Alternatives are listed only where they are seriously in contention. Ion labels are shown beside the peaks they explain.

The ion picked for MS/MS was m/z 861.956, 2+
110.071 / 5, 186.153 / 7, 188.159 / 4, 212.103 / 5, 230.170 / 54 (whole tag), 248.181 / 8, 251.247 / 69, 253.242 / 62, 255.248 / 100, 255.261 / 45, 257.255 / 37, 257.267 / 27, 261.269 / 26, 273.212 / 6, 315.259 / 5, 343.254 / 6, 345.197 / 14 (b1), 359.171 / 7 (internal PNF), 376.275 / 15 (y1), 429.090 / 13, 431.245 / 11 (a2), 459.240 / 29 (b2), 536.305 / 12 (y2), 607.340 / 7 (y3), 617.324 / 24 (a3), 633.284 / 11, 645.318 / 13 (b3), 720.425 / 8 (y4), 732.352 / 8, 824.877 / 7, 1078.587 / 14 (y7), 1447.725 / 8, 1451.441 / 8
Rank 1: (tmt)-DNWPNFLAC(cam)K(tmt), probability 99%
PTMs: a TMT 6/10/11-plex tag on the N-terminus, carbamidomethylation on C9 and a TMT 6/10/11-plex tag on K10 | Formula: C73[13C]8H121N17[15N]2O20S | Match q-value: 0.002 | From protein: NADH dehydrogenase [ubiquinone] 1 beta subcomplex subunit 7 (A0A3Q2DYE1) | Species: Cyprinodon variegatus | Order not fixed by the main ion series: P4-F6

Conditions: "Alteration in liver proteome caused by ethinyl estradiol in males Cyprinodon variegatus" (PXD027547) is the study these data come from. Organism of origin: Cyprinodon variegatus. The sample: run type: fraction series; material: liver; sex: male; TMT mix: 5 ethinyl estradiol 100 ng/L pools and 5 solvent control (DMSO) pools; time: 7 days exposure. Cleavage enzyme: trypsin. Analysis was carried out on LTQ Orbitrap Elite.